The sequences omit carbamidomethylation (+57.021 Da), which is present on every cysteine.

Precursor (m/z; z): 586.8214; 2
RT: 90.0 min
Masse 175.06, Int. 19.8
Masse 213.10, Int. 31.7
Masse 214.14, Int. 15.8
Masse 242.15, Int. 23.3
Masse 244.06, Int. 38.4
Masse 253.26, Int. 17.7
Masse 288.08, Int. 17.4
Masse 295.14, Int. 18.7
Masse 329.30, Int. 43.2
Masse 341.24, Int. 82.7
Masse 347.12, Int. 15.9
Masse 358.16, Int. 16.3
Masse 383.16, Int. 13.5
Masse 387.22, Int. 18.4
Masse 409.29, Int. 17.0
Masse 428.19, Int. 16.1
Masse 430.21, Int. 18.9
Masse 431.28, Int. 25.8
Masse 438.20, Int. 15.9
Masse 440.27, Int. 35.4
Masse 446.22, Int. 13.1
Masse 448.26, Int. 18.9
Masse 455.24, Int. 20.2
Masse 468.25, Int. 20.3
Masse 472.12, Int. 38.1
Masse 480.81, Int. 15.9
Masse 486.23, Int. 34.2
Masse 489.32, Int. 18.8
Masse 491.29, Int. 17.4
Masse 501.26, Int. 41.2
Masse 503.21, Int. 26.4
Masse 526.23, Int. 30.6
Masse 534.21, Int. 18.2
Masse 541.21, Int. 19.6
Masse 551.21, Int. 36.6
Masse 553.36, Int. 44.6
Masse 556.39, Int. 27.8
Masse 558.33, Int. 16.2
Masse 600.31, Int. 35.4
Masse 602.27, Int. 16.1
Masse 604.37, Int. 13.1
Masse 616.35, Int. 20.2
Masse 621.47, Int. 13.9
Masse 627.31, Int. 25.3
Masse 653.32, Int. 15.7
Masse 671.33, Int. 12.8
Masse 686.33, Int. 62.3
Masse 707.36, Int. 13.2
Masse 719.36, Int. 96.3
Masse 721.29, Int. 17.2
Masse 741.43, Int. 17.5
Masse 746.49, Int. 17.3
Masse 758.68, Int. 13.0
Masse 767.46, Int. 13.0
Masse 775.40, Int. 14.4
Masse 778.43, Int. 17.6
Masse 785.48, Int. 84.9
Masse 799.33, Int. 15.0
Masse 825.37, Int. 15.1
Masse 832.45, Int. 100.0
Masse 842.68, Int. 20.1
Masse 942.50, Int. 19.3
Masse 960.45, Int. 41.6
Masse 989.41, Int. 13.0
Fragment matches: 175.06 -> y1 +R | 288.08 -> y2 +I | 489.32 -> y4 +NS | 604.37 -> y5 +D | 719.36 -> y6 +D | 832.45 -> y7 +L | 960.45 -> y8 +Q | 480.81 -> y8^2+ | 213.10 -> b2 +VL | 341.24 -> b3 +Q | 942.50 -> y8-H2O
Likeliest peptide: VLQLDDNSIR
Reliability: 0.99
Mods: none; Formula: C49H85N15O18; Calculated monoisotopic mass: 1171.6197 Da; Bond coverage: 7 of 9; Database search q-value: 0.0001; Neutral mass: 1171.628 Da; Residues whose order the peaks leave open: V1-L2, N7-S8

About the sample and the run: Sample species: Leishmania donovani. Sample details: strain: HU3; material: promastigote cells; time: mid-logarithmic growth phase; medium: RPMI with 10% fetal bovine serum and hemin. Digest: trypsin. The instrument in this experiment was LTQ Orbitrap Velos. The fragment scans are low resolution (about ±0.5 m/z).